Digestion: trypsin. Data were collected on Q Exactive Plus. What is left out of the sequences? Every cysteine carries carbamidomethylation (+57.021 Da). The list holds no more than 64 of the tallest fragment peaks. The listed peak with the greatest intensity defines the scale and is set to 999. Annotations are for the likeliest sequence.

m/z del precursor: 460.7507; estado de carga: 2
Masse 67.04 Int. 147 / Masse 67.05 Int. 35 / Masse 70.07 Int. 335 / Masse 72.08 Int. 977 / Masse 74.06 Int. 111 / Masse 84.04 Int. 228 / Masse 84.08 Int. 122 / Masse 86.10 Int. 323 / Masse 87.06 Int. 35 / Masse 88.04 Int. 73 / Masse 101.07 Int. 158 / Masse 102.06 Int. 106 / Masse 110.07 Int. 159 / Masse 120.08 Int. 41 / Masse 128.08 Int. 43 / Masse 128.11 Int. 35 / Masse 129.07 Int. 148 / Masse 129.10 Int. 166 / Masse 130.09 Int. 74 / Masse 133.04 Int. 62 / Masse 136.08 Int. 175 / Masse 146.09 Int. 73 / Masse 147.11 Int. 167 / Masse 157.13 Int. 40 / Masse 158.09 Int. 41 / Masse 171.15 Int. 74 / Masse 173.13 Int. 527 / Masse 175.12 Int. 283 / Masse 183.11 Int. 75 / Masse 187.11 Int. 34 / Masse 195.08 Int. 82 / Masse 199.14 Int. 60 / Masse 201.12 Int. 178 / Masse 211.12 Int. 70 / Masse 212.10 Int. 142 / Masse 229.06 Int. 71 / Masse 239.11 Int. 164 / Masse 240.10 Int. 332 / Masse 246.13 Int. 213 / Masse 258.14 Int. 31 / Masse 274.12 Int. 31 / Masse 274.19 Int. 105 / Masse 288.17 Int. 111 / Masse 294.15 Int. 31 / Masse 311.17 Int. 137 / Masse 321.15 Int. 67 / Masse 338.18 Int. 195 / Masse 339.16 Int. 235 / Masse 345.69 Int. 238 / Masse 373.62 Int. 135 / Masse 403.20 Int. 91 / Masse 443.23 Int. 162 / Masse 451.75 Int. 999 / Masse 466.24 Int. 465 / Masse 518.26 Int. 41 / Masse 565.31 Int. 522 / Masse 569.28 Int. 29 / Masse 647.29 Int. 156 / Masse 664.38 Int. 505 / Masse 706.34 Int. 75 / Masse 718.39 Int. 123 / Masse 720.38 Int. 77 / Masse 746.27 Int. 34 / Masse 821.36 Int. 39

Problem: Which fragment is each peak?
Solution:
imm(V): 72.08
imm(Q-NH3): 84.04
a1: 101.07
imm(Y): 136.08
y1-NH3: 158.09
internal-VV-CO: 171.15
y1: 175.12
internal-VV: 199.14
b2-H2O: 239.11
b2-NH3: 240.10
y2-NH3: 321.15
y2: 338.18
b3-NH3: 339.16
p-H2O²⁺: 451.75
y3: 466.24
y4: 565.31
y5: 664.38

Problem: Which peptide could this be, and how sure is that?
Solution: QQVVQYR
Assignment confidence: 99%

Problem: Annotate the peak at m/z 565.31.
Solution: Identity of m/z 565.31: y4 - the last 4 residues (VQYR), charge 1+.

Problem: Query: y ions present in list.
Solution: y1, y2, y3, y4 and y5.

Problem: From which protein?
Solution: Protein rogdi (NEZAVI_LOCUS12470, A0A9P0HLQ3), residues 89 to 95.